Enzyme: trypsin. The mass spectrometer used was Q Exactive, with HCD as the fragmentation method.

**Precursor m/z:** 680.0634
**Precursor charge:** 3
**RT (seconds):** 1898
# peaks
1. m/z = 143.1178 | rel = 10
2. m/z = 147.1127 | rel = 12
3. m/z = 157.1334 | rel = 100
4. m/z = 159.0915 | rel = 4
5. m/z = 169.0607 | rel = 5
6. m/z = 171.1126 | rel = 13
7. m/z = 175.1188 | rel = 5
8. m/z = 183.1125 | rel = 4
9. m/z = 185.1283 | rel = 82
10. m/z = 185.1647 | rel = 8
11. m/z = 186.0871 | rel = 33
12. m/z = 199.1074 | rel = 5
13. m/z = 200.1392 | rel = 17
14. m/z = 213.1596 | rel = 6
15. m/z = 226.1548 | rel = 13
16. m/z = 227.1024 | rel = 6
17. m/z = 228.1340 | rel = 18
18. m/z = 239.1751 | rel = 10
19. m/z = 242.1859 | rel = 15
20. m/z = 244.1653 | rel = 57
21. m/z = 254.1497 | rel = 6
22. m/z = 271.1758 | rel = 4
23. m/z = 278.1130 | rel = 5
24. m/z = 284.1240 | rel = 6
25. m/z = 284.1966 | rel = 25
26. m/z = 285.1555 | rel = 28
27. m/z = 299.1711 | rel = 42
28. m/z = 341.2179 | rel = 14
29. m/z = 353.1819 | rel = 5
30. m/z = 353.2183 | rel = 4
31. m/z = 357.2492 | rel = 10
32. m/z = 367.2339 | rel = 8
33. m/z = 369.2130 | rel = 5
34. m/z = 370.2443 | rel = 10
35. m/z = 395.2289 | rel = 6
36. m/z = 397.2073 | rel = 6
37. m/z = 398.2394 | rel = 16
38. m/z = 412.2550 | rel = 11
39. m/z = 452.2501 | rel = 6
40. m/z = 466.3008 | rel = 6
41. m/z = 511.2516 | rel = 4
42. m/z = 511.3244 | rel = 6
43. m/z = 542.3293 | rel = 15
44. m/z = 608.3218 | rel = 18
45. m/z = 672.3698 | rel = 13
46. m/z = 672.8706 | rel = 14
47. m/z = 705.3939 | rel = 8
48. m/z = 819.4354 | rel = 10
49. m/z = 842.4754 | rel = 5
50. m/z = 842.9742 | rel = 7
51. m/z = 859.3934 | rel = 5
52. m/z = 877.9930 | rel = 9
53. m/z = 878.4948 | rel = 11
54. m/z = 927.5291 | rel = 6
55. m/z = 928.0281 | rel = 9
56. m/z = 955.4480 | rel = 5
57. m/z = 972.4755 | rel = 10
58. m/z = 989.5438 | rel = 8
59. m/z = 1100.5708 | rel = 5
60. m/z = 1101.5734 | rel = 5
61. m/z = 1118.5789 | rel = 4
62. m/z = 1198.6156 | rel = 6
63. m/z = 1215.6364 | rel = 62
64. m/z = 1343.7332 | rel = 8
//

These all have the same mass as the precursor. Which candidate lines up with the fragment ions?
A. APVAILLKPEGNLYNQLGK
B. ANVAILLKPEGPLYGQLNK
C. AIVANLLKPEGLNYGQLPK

The answer is C. Compare the matched b and y ions: 1 for A, 9 for B and 17 for C.

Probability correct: 99%
Fragment annotation:
143.12	int VA-28
147.11	y_1
157.13	a_2
171.11	int VA
185.13	b_2
185.16	int IV-28
186.09	int AN
199.11	int PE-28
200.14	int NL-28
213.16	int IV
226.15	y_2-18
227.10	int PE
228.13	int NL
242.19	int LK
244.17	y_2
278.11	int NY
284.12	int PEG
284.20	b_3
285.16	int VAN
299.17	int ANL
341.22	int NLL
357.25	y_3
397.21	int PEGL
398.24	int IVAN
412.26	int ANLL
452.25	b_5-17
511.25	int PEGLN
542.33	y_5
608.32	y_11^2
672.37	y_12^2
672.87	y_12^2 isotope
705.39	y_6
819.44	y_7
842.48	y_15^2
842.97	y_15^2 isotope
877.99	y_16^2
878.49	y_16^2 isotope
927.53	y_17^2
928.03	y_17^2 isotope
989.54	y_9
1100.57	y_10-18
1101.57	y_10-18 isotope
1118.58	y_10
1198.62	y_11-17
1215.64	y_11
1343.73	y_12